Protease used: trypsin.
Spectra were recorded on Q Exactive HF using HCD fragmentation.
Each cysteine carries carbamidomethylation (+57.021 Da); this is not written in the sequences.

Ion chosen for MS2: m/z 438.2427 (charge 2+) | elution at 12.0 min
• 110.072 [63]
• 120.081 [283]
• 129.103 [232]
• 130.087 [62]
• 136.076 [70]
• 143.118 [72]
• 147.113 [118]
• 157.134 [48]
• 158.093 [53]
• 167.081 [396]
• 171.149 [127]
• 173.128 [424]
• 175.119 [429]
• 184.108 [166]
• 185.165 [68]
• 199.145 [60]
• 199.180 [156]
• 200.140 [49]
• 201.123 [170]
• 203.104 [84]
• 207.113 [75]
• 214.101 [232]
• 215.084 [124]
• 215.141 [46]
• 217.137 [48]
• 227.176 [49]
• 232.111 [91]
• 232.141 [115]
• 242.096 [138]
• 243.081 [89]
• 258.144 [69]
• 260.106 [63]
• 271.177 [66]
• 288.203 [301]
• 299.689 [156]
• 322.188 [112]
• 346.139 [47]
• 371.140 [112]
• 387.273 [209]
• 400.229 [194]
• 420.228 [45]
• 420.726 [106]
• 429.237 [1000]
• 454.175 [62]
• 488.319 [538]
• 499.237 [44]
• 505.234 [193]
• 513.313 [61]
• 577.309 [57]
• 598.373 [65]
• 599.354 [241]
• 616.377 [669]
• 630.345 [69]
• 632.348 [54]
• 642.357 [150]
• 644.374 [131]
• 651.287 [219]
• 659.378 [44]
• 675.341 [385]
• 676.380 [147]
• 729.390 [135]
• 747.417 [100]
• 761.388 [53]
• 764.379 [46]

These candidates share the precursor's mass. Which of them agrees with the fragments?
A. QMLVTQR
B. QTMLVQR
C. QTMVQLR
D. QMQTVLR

QMQTVLR (D). Matched fragment ions of the b and y series: 4 for A, 2 for B, 3 for C and 7 for D.

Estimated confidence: confident
Annotation: 158.093: y1-NH3, 173.128: internal TV-CO, 175.119: y1, 201.123: internal TV, 232.111: a2, 242.096: b2-H2O, 243.081: b2-NH3, 260.106: b2, 271.177: y2-NH3, 288.203: y2, 299.689: y5-H2O²⁺, 371.140: b3-NH3, 387.273: y3, 429.237: precursor-H2O²⁺, 488.319: y4, 598.373: y5-H2O, 599.354: y5-NH3, 616.377: y5, 747.417: y6